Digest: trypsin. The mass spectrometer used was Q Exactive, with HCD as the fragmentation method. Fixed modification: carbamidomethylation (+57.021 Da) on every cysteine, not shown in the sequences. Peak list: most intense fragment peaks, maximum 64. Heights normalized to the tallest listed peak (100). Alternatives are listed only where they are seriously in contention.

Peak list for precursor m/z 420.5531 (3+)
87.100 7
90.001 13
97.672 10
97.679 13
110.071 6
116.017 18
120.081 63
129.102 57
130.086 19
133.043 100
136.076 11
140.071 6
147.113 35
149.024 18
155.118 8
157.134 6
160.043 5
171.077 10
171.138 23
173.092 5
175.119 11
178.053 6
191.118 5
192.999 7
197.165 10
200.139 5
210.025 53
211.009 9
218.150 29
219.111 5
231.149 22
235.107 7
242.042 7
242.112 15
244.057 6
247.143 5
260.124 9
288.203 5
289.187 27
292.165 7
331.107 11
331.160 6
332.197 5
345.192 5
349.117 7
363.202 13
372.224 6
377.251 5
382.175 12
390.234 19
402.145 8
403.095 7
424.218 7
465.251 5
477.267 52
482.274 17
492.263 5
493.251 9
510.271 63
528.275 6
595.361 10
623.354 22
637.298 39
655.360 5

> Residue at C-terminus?
K = lysine.

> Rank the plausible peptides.
KYAFLCSTAAK
Certainty: high

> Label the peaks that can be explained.
133.04 [immonium C(cam)]; 510.27 [b4]; 120.08 [immonium F]; 129.10 [y1-H2O]; 477.27 [y5]; 637.30 [y6]; 147.11 [y1]; 218.15 [y2]; 289.19 [y3]; 623.35 [b5]; 390.23 [y4]; 130.09 [y1-NH3]; 482.27 [a4]; 242.11 [internal STA-H2O]; 363.20 [b3]; 382.18 [internal YAF]; 331.11 [internal CST-H2O]; 136.08 [immonium Y]; 595.36 [a5]; 260.12 [internal STA]; 292.17 [b2]; 349.12 [internal CST]; 235.11 [internal YA]; 331.16 [internal STAA]; 372.22 [y4-H2O]; 345.19 [b3-H2O]; 173.09 [internal TA]; 219.11 [internal AF]; 200.14 [y2-H2O]; 191.12 [internal AF-CO]; 332.20 [internal AFL]; 492.26 [b4-H2O]

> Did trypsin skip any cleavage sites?
1 missed: after K1.

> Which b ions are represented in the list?
b2, b3, b4 and b5.

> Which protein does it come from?
Uncharacterized protein (LtaPh_2808600, A0A640KKI8, Leishmania tarentolae), residues 159 to 169.